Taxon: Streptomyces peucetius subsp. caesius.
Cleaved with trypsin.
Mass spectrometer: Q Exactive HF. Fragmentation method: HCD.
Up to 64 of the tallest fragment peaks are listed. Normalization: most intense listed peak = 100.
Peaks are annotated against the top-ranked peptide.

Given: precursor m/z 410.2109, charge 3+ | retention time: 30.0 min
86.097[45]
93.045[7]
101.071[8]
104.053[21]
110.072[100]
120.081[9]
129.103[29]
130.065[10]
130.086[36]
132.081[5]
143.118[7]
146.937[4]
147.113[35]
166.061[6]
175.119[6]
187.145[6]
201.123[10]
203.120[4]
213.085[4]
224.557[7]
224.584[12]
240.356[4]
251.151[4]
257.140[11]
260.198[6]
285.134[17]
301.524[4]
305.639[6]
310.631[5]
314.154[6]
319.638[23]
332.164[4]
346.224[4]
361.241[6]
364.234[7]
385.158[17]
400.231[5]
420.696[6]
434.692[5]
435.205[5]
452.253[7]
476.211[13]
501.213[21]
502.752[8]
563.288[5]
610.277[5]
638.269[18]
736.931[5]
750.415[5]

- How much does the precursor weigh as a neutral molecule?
  Applying (m/z − 1.00728) × 3 yields 1227.611 Da.

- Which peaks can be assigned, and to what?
  y1 +K	147.11
y2 +I	260.20
y3 +T	361.24
b2 +HF	285.13
b4 +TD	501.21
b5 +H	638.27
b5++	319.64
b6++ +M	385.16
b7++ +V	434.69
y1-H2O	129.10
y1-NH3	130.09
b5-H2O++	310.63
b8-H2O++	476.21
a2	257.14
a5	610.28
VT internal	201.12
MVT-H2O internal	314.15
MVT internal	332.16
Imm-L/I	86.10
Imm-M	104.05
Imm-H	110.07
Imm-F	120.08

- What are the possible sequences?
  - HFTDHMVTIK (high)

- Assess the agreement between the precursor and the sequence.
  By calculation the m/z is 410.2096, which means an error of +3.1 ppm.